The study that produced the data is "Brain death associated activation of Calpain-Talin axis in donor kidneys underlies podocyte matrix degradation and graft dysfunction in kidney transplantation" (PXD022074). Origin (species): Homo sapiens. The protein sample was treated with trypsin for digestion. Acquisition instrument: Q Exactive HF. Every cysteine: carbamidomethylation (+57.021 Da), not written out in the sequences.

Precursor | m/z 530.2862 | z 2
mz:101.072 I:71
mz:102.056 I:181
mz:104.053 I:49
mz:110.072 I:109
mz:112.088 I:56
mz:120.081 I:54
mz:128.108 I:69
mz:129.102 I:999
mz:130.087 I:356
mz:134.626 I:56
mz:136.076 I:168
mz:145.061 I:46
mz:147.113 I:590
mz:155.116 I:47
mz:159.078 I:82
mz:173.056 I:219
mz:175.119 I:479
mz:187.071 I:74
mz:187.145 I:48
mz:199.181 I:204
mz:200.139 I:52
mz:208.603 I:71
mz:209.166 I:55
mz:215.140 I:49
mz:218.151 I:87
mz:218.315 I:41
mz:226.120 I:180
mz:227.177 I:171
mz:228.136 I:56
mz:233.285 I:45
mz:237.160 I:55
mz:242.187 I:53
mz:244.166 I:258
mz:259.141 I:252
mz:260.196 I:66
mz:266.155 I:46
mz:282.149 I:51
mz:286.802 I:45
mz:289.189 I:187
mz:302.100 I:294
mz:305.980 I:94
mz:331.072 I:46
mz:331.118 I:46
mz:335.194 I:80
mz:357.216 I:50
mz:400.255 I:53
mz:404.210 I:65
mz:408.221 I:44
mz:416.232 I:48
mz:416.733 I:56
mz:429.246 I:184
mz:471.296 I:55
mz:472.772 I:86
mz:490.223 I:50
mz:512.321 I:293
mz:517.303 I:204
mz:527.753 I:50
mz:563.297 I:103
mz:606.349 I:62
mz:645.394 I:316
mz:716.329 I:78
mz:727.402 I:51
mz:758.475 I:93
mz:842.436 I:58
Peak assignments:
- 102.056: imm. E
- 129.102: y1-H2O
- 130.087: y1-NH3
- 145.061: a2
- 147.113: y1
- 173.056: b2
- 200.139: y2-H2O
- 218.151: y2
- 289.189: y3
- 302.100: b3
- 357.216: internal-KLD
- 404.210: y4
- 472.772: y9 2+
- 517.303: y5
- 645.394: y6
- 758.475: y7
- 842.436: b8
Candidate: DGEIKLDAAK [confident]
Mods: none | Elemental formula: C45H78N12O17 | Precursor mass error: -2.8 ppm | Bonds covered: 9 of 9 | From protein: Delta-sarcoglycan (SGCD, Q92629) | Organism: Homo sapiens | Neutral mass: 1058.558 Da